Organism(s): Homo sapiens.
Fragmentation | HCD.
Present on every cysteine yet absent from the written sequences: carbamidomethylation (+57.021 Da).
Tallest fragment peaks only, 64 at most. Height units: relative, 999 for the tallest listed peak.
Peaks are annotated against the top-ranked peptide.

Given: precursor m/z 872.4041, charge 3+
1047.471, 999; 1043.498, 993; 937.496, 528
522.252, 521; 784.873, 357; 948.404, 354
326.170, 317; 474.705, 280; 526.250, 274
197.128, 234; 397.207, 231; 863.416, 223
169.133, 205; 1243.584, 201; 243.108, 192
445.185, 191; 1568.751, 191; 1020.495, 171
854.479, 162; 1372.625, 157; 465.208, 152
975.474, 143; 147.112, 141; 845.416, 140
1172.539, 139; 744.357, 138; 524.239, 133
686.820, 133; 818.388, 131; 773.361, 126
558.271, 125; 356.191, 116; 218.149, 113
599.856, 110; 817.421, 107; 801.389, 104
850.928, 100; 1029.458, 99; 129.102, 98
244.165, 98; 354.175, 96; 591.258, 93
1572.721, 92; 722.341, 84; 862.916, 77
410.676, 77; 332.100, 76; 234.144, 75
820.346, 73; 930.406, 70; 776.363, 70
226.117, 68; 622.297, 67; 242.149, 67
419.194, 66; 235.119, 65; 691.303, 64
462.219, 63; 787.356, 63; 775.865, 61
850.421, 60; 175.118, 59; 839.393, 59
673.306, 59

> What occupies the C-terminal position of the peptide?
Lysine [K].

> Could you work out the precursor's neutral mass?
It comes to 2614.190 Da, via (m/z − 1.00728) × 3.

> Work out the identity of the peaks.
{"y1+ +K": 147.112, "y2+ +A": 218.149, "y4+ +DE": 462.219, "y5+ +E": 591.258, "y7+ +NI": 818.388, "y9+ +PQ": 1043.498, "y9++": 522.252, "y10+ +E": 1172.539, "y14+": 1568.751, "y14++": 784.873, "b2+ +PH": 235.119, "b4+ +TE": 465.208, "b6+ +PE": 691.303, "b7+ +E": 820.346, "b7++": 410.676, "b8+ +Q": 948.404, "b8++": 474.705, "b9+ +V": 1047.471, "b9++": 524.239, "b11+ +PV": 1243.584, "b11++": 622.297, "b12+ +E": 1372.625, "b12++": 686.820, "b13++ +A": 722.341, "b14+ +E": 1572.721, "y1-H2O+": 129.102, "y14-H2O++": 775.865, "y14-NH3++": 776.363, "b9-H2O+": 1029.458, "VP-CO internal": 169.133, "VP internal": 197.128, "PQ internal": 226.117, "QN internal": 243.108, "PVE internal": 326.170, "QNI internal": 356.191, "PVEA internal": 397.207, "PVEAE internal": 526.250}

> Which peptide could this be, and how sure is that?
{"PHTEPEEQVPVEAEPQNIEDEAK": 0.99}

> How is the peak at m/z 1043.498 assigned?
m/z 1043.498 = y9+; the last 9 residues (PQNIEDEAK), charge 1+.

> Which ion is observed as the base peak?
m/z 1047.471 represents b9+, namely the first 9 residues (PHTEPEEQV), charge 1+.

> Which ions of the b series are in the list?
b2, b4, b6, b7, b8, b9, b11, b12, b13 and b14.